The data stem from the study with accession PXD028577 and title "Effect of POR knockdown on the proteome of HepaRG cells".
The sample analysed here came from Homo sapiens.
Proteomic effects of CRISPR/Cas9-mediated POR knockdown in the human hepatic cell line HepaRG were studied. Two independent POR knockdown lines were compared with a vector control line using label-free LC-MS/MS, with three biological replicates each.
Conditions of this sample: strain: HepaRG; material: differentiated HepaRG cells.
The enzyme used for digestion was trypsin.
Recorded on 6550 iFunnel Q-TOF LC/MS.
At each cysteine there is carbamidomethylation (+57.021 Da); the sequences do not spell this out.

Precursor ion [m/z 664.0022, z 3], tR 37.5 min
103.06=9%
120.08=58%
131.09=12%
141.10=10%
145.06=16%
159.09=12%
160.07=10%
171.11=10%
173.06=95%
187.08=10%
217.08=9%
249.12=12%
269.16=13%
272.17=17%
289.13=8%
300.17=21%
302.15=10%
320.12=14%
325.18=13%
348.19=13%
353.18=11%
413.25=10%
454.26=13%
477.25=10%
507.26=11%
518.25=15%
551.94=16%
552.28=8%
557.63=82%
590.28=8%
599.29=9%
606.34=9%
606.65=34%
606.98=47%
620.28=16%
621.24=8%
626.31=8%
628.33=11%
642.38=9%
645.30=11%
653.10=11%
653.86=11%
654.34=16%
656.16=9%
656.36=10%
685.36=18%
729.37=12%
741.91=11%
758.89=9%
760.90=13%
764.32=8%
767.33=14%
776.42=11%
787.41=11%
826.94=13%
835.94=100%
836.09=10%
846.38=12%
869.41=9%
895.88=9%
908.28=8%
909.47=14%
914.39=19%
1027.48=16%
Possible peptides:
1) (carb)-EFPGFLENQKDPLAVDK: 40%
Ions assigned: 835.94 [y15++], 173.06 [b1], 557.63 [y15+++], 120.08 [immonium F], 606.98 [y16+++ isotope], 606.65 [y16+++], 685.36 [y12++], 145.06 [a1], 909.47 [y16++], 320.12 [b2], 826.94 [y15-H2O++], 454.26 [internal KDPL], 787.41 [y14++], 642.38 [y6], 758.89 [y13++]